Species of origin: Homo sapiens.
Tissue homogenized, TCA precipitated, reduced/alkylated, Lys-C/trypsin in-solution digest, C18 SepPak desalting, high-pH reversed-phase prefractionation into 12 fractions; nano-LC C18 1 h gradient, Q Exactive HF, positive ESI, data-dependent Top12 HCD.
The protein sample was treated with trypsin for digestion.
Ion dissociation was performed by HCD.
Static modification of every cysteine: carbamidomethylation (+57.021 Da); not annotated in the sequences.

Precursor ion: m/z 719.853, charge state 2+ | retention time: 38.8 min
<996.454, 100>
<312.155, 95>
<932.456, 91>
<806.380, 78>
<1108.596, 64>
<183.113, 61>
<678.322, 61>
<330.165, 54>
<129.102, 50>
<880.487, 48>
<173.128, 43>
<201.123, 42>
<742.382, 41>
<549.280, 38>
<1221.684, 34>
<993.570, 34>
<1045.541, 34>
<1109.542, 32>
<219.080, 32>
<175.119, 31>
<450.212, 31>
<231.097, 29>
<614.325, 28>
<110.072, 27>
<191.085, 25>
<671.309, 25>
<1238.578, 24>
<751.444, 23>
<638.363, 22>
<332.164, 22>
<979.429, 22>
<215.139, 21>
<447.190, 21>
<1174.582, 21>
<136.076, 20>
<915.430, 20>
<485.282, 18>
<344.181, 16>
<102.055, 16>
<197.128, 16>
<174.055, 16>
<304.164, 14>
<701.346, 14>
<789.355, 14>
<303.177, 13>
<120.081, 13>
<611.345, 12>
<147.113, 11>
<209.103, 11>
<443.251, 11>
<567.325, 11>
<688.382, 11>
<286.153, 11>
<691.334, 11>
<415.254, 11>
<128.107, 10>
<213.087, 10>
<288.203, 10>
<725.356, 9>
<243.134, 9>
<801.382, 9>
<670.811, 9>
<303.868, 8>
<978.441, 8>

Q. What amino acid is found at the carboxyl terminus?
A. Arginine (R).

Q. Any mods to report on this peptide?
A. Yes, record oxidation to kynurenine on W5 and oxidation on M9.

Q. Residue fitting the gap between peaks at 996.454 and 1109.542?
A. The separation is 113.088, consistent with leucine or isoleucine (L/I) at residue mass 113.084.

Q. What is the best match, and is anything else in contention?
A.
1) VTEIW[Trp->Kynurenin]QEVM[Oxidation]QR, 90%

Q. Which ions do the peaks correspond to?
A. y1 at 175.119; y2 at 303.177; y3 at 450.212; y4 at 549.280; y5 at 678.322; y6 at 806.380; y7 at 996.454; y8 at 1109.542; y9 at 1238.578; b2 at 201.123; b3 at 330.165; b4 at 443.251; y2-17 at 286.153; y4-64 at 485.282; y5-64 at 614.325; y6-64 at 742.382; y6-17 at 789.355; y7-64 at 932.456; y7-18 at 978.441; y7-17 at 979.429; y8-64 at 1045.541; y9-64 at 1174.582; b2-18 at 183.113; b3-18 at 312.155; a2 at 173.128; a4 at 415.254; internal-TE-18 at 213.087; internal-EI-28 at 215.139; internal-TE at 231.097; internal-EI at 243.134; internal-IW[Trp->Kynurenin] at 304.164; internal-TEI at 344.181; immonium E at 102.055

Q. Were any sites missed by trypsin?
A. It has none.

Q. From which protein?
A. Extracellular superoxide dismutase [Cu-Zn] (SOD3, P08294), residues 42 to 52.

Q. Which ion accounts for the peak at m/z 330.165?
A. m/z 330.165 is identified as b3, representing the first 3 residues (VTE), charge 1+.

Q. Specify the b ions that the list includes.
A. b2, b3 and b4.